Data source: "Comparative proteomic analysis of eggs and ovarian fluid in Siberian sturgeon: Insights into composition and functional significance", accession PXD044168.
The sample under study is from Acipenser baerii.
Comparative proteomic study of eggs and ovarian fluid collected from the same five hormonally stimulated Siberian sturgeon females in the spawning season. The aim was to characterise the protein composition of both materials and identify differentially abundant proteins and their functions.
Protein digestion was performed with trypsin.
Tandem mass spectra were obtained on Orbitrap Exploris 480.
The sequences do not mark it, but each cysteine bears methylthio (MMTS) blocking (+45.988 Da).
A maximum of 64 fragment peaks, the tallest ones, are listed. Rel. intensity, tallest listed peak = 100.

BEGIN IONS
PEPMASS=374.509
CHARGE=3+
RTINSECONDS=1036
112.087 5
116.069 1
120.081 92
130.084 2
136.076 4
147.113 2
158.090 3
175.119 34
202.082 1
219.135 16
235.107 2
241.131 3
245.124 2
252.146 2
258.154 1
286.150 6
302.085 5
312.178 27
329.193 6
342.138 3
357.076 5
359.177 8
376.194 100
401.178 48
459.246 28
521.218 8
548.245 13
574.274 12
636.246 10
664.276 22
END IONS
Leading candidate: REDFDFHR
Estimated confidence: 0.99
Next best: none
PTMs: none
Calculated mass: 1120.5050 Da
Backbone bonds with an ion: 6 of 7
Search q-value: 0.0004
Source protein: Aminopeptidase W07G4.4 (lap-2, A0AAD8CPG9)
Precursor neutral mass: 1120.505 Da
Peak identities: 112.09 Imm-R-NH3, 120.08 Imm-F, 158.09 y1-NH3, 175.12 y1, 258.15 a2, 286.15 b2, 312.18 y2, 401.18 b3, 459.25 y3, 548.25 b4, 574.27 y4